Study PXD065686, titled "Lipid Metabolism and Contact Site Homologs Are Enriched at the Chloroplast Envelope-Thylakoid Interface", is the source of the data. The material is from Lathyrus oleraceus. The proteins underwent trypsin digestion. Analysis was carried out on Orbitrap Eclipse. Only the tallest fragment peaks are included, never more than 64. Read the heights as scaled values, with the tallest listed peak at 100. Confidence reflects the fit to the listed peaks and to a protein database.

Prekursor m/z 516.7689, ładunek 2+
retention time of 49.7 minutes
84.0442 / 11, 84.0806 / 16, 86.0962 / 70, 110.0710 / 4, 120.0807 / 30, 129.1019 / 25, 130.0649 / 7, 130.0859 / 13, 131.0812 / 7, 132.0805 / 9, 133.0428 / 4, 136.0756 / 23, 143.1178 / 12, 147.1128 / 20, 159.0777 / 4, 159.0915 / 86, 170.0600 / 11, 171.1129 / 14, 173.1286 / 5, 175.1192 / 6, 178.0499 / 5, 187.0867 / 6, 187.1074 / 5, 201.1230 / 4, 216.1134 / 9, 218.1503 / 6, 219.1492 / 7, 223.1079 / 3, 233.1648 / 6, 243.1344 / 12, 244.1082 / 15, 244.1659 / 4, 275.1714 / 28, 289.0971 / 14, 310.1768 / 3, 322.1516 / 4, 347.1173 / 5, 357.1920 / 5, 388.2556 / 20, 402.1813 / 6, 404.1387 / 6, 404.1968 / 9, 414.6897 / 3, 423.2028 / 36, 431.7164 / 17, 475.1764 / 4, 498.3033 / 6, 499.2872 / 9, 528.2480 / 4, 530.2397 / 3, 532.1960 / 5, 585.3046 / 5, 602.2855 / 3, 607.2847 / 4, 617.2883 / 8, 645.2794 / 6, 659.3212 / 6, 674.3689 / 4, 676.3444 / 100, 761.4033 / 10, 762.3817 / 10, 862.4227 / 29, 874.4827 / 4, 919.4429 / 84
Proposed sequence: LGWC(+57.02)QIGAK (confidence 0.99)
Modifications: carbamidomethylation on C4
Calculated mass: 1031.5222 Da
Precursor error: +1.0 ppm
Bonds covered: 7 of 8
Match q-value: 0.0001
Residues the ladder does not order: C4-Q5
Labelled peaks: 84.0442 is immonium Q-NH3 | 84.0806 is immonium K-NH3 | 86.0962 is immonium L/I | 129.1019 is y1-H2O | 130.0859 is y1-NH3 | 133.0428 is immonium C(cam) | 143.1178 is a2 | 147.1128 is y1 | 159.0915 is immonium W | 171.1129 is b2 | 201.1230 is y2-NH3 | 216.1134 is internal-GW-CO | 218.1503 is y2 | 244.1082 is internal-GW | 275.1714 is y3 | 289.0971 is internal-C(+57.02)Q | 347.1173 is internal-WC(+57.02) | 357.1920 is b3 | 388.2556 is y4 | 402.1813 is internal-C(+57.02)QI | 404.1387 is internal-GWC(+57.02) | 423.2028 is y7-NH3²⁺ | 431.7164 is y7²⁺ | 475.1764 is internal-WC(+57.02)Q | 499.2872 is y5-NH3 | 532.1960 is internal-GWC(+57.02)Q | 617.2883 is a5 | 645.2794 is b5 | 659.3212 is y6-NH3 | 676.3444 is y6 | 862.4227 is y7 | 919.4429 is y8